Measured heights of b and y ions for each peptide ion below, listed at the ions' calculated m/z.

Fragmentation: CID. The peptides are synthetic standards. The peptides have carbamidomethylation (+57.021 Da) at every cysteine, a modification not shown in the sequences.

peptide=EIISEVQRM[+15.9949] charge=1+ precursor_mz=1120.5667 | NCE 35
450.213 [0.030] y3
549.281 [0.160] y4
572.293 [0.020] b5
671.361 [0.120] b6
678.324 [0.050] y5
765.356 [0.030] y6
799.420 [0.050] b7
878.440 [0.030] y7
955.521 [1.000] b8
991.524 [0.290] y8

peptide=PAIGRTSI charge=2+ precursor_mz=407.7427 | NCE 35
169.097 [0.450] b2
219.134 [0.010] y2
282.181 [0.100] b3
298.679 [0.010] b6 2+
320.182 [0.010] y3
323.698 [0.030] y6 2+
342.195 [0.080] b7 2+
476.283 [0.030] y4
495.304 [0.020] b5
533.304 [0.530] y5
596.352 [0.010] b6
646.388 [1.000] y6
683.383 [0.040] b7
717.425 [0.310] y7

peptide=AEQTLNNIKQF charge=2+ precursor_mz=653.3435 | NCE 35
201.087 [0.040] b2
294.145 [0.330] y2
329.146 [0.070] b3
382.208 [0.030] y6 2+
422.240 [1.000] y3
430.193 [0.080] b4
438.751 [0.030] y7 2+
506.775 [0.120] b9 2+
535.324 [0.180] y4
543.277 [0.190] b5
553.304 [0.290] y9 2+
570.804 [0.890] b10 2+
617.825 [0.060] y10 2+
657.320 [0.020] b6
763.410 [0.420] y6
771.363 [0.090] b7
876.494 [0.120] y7
884.447 [0.830] b8
977.541 [0.160] y8
1012.542 [0.580] b9
1105.600 [0.030] y9
1140.601 [0.140] b10

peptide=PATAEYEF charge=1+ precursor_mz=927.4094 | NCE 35
270.145 [0.020] b3
341.182 [0.060] b4
458.192 [0.030] y3
470.225 [0.390] b5
587.235 [0.040] y4
633.288 [0.530] b6
658.272 [0.020] y5
759.320 [0.060] y6
762.330 [1.000] b7

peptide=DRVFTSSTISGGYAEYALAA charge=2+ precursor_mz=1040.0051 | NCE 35
345.213 [0.010] y4
371.204 [0.010] b3
508.277 [0.020] y5
518.272 [0.030] b4
547.777 [0.030] b10 2+
576.288 [0.020] b11 2+
604.799 [0.020] b12 2+
619.320 [0.080] b5
637.319 [0.040] y6
686.331 [0.020] b13 2+
706.352 [0.060] b6
708.356 [0.070] y7
721.849 [0.030] b14 2+
786.370 [0.030] b15 2+
793.384 [0.080] b7
867.902 [0.080] b16 2+
871.420 [0.070] y8
894.432 [0.390] b8
903.421 [0.280] b17 2+
928.441 [0.080] y9
959.963 [0.360] b18 2+
982.492 [0.260] y19 2+
985.463 [0.170] y10
995.481 [1.000] b19 2+
1007.516 [0.660] b9
1072.495 [0.230] y11
1094.548 [0.110] b10
1151.569 [0.050] b11
1185.579 [0.080] y12
1208.591 [0.050] b12
1286.626 [0.010] y13
1371.654 [0.130] b13
1373.658 [0.060] y14
1442.691 [0.110] b14
1460.690 [0.030] y15
1561.738 [0.030] y16
1571.734 [0.090] b15
1734.797 [0.050] b16
1805.834 [0.070] b17
1807.875 [0.020] y18

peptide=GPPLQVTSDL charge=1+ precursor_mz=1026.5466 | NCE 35
365.218 [0.150] b4
435.209 [0.030] y4
493.277 [0.380] b5
534.277 [0.010] y5
592.345 [1.000] b6
662.336 [0.150] y6
693.393 [0.510] b7
775.420 [0.010] y7
780.425 [0.380] b8
872.472 [0.240] y8
895.452 [0.910] b9
969.525 [0.060] y9

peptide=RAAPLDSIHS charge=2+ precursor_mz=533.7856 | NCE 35
228.146 [0.010] b2
243.109 [0.020] y2
255.163 [0.010] b5 2+
299.183 [0.070] b3
356.193 [0.050] y3
384.698 [0.050] y7 2+
396.235 [0.030] b4
420.217 [0.180] y8 2+
443.225 [0.450] y4
455.735 [0.060] y9 2+
481.264 [0.030] b9 2+
509.319 [0.090] b5
558.252 [0.020] y5
624.346 [1.000] b6
711.378 [0.290] b7
768.389 [0.050] y7
839.426 [0.020] y8
910.463 [0.010] y9

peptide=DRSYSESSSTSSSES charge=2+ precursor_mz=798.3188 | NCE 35
272.135 [0.047] b2
322.124 [0.031] y3
409.157 [0.031] y4
496.189 [0.047] y5
522.231 [0.062] b4
597.236 [0.078] y6
609.263 [0.016] b5
637.760 [0.031] b12 2+
681.276 [0.031] b13 2+
684.268 [0.109] y7
738.305 [1.000] b6
740.805 [0.078] y14 2+
745.797 [0.484] b14 2+
771.300 [0.219] y8
825.337 [0.125] b7
858.332 [0.062] y9
912.369 [0.141] b8
987.375 [0.047] y10
999.401 [0.125] b9
1074.407 [0.078] y11
1100.449 [0.219] b10
1187.481 [0.141] b11
1274.513 [0.109] b12
1361.545 [0.078] b13

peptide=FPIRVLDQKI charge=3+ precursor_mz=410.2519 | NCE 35
132.102 [0.020] y1
245.128 [0.080] b2
257.660 [0.020] b4 2+
307.195 [0.010] b5 2+
308.687 [0.010] y5 2+
358.213 [0.030] b3
363.737 [0.080] b6 2+
388.255 [0.160] y3
421.250 [0.200] b7 2+
436.272 [0.050] y7 2+
492.814 [0.430] y8 2+
503.282 [0.060] y4
541.340 [1.000] y9 2+
549.327 [0.110] b9 2+
726.466 [0.010] b6
841.493 [0.020] b7

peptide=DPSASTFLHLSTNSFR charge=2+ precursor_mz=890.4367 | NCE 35
409.219 [0.010] y3
523.262 [0.020] y4
624.310 [0.040] y5
705.362 [0.040] y12 2+
706.304 [0.030] b7
711.342 [0.160] y6
740.881 [0.040] y13 2+
784.397 [0.080] y14 2+
819.388 [0.080] b8
824.426 [0.180] y7
832.923 [1.000] y15 2+
956.447 [0.060] b9
961.485 [0.230] y8
1069.531 [0.080] b10
1074.569 [0.110] y9
1156.563 [0.020] b11
1221.637 [0.070] y10
1322.685 [0.030] y11
1409.717 [0.040] y12

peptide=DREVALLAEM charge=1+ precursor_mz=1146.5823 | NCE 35
571.283 [0.020] b5
684.367 [0.030] b6
797.452 [0.050] b7
868.489 [0.060] b8
997.531 [0.270] b9
1031.555 [1.000] y9

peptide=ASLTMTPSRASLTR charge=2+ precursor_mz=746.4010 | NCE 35
272.160 [0.360] b3
276.167 [0.120] y2
373.208 [0.440] b4
389.251 [0.240] y3
395.730 [0.080] y7 2+
444.257 [0.320] y8 2+
473.245 [0.080] b9 2+
476.283 [0.320] y4
494.780 [0.280] y9 2+
504.249 [0.200] b5
508.763 [0.080] b10 2+
547.320 [0.560] y5
552.279 [0.120] b11 2+
560.301 [0.400] y10 2+
605.296 [0.160] b6
608.821 [0.240] b12 2+
610.824 [0.520] y11 2+
659.345 [0.160] b13 2+
667.366 [0.400] y12 2+
702.349 [0.600] b7
703.421 [0.440] y6
710.882 [0.600] y13 2+
789.381 [0.080] b8
790.453 [0.080] y7
887.506 [0.320] y8
945.482 [0.640] b9
988.553 [0.240] y9
1016.519 [0.120] b10
1103.551 [0.640] b11
1119.594 [0.160] y10
1216.635 [0.360] b12
1220.642 [0.080] y11
1317.683 [1.000] b13

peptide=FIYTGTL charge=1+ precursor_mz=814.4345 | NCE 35
233.150 [0.027] y2
261.160 [0.041] b2
290.171 [0.014] y3
391.219 [0.216] y4
424.223 [0.135] b3
525.271 [0.297] b4
554.282 [0.811] y5
582.292 [0.338] b5
667.366 [0.027] y6
683.340 [1.000] b6